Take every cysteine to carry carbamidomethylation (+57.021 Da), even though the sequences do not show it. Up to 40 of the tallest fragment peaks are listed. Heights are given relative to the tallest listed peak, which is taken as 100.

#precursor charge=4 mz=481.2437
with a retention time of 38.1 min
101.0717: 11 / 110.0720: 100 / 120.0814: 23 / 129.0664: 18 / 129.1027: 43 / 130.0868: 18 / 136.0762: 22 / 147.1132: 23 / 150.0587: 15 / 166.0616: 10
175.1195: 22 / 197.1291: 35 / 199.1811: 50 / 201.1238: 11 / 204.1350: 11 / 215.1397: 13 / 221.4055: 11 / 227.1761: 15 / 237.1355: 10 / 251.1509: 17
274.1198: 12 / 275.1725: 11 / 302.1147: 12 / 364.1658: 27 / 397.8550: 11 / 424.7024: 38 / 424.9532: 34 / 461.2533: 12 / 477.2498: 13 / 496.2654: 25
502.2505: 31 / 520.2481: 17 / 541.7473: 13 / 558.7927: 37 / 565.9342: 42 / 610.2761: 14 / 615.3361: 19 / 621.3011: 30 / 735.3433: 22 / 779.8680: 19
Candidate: LLHGTERPFPCHICGK 90%
Modifications: only the fixed ones
Chemical formula: C84H132N26O22S2
Error: +0.3 ppm
Bonds covered: 6 of 15
Protein: Flt3-interacting zinc finger protein 1 (FIZ1, Q96SL8)
Location: 462-477
Species: Homo sapiens
Marked peaks: 147.1132 -> y1, 204.1350 -> y2, 364.1658 -> y3, 477.2498 -> y4, 779.8680 -> y13++, 520.2481 -> y13+++, 565.9342 -> y14+++, 424.7024 -> y14++++, 227.1761 -> b2, 129.1027 -> y1-H2O, 130.0868 -> y1-NH3, 199.1811 -> a2, 110.0720 -> immonium H, 120.0814 -> immonium F, 424.9532 -> y14++++ M+1

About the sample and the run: Sample species: Homo sapiens. Conditions of this sample: material: bladder tissue; method: LC-MS/MS, Q Exactive HF. Digestion: trypsin. Spectra were acquired by HCD fragmentation.